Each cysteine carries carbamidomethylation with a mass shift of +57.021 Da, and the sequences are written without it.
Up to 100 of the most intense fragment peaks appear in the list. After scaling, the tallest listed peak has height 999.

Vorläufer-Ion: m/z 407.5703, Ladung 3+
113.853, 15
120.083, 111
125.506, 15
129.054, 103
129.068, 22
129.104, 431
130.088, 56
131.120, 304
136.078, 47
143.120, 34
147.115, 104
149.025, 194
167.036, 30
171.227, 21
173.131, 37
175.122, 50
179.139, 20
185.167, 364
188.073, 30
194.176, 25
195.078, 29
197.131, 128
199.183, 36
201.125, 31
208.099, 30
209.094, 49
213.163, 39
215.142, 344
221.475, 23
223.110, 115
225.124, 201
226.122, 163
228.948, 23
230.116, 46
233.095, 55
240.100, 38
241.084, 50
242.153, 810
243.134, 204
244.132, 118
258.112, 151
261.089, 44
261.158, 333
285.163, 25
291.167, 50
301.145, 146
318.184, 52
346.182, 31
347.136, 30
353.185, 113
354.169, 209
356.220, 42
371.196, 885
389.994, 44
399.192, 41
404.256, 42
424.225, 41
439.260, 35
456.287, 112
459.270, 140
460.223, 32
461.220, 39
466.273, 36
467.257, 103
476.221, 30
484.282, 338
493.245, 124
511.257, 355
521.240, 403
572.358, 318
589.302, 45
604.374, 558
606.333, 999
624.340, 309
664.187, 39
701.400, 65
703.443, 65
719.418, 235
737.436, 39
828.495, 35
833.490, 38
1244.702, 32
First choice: LQELILSYNK (prob. 99%)
PTMs: none | Matched intensity: 61% | Protein's organism: Homo sapiens | Measured neutral mass: 1219.689 Da | Residues whose order the peaks leave open: L1-Q2
Peak identities: y1-H2O 129.104; y1-NH3 130.088; immonium Y 136.078; y1 147.115; int(LS-CO) 173.131; int(LS) 201.125; int(EL-CO) 215.142; b2-NH3 225.124; int(QE-CO) 230.116; int(QE-H2O) 240.100; b2 242.153; int(EL) 243.134; y2-NH3 244.132; int(QE) 258.112; y2 261.158; b3-H2O 353.185; b3-NH3 354.169; int(ELI) 356.220; b3 371.196; y3 424.225; a4 456.287; b4-H2O 466.273; b4-NH3 467.257; b4 484.282; y4-H2O 493.245; y4 511.257; y5-H2O 606.333; y5 624.340; y6-H2O 719.418; y7-NH3 833.490

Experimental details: This sample is of Homo sapiens origin. Enzyme used for proteolysis: trypsin. The method of fragmentation was HCD.